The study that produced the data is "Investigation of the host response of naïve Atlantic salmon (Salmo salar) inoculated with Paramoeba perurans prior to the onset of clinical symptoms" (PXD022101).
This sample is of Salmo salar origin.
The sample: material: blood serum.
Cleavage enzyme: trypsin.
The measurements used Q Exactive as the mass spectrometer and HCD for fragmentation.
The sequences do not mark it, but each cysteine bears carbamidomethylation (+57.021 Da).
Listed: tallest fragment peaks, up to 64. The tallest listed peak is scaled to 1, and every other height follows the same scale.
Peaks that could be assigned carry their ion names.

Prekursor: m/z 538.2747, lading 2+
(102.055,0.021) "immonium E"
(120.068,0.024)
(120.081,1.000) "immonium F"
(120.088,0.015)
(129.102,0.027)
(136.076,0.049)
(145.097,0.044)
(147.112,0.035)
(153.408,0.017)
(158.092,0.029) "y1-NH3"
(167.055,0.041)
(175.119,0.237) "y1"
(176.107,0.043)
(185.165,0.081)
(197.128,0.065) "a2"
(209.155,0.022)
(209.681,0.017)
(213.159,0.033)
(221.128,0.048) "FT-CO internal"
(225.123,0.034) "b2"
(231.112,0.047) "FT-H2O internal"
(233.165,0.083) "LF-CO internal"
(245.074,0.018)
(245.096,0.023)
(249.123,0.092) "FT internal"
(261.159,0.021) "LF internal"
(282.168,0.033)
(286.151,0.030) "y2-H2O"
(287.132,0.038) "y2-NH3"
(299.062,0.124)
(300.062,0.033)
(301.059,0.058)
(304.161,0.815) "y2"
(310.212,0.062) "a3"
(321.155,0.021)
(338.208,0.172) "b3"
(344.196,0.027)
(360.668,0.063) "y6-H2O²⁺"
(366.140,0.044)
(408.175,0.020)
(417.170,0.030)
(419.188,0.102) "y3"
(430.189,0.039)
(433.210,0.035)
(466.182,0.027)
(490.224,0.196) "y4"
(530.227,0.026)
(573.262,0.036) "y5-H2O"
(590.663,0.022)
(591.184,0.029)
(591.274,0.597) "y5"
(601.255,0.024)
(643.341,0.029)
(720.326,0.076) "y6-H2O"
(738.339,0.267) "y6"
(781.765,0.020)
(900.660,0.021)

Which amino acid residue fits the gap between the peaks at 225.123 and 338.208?
Peak-to-peak difference 113.085; matches leucine or isoleucine (L/I), residue mass 113.084.

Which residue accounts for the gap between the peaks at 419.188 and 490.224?
The interval measures 71.036 and matches alanine (A), residue mass 71.037.

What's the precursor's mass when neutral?
(m/z − 1.00728) × 2 = 1074.535 Da.

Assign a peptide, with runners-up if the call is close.
#1 (pyro)-QLLFTADER | very strong, 99%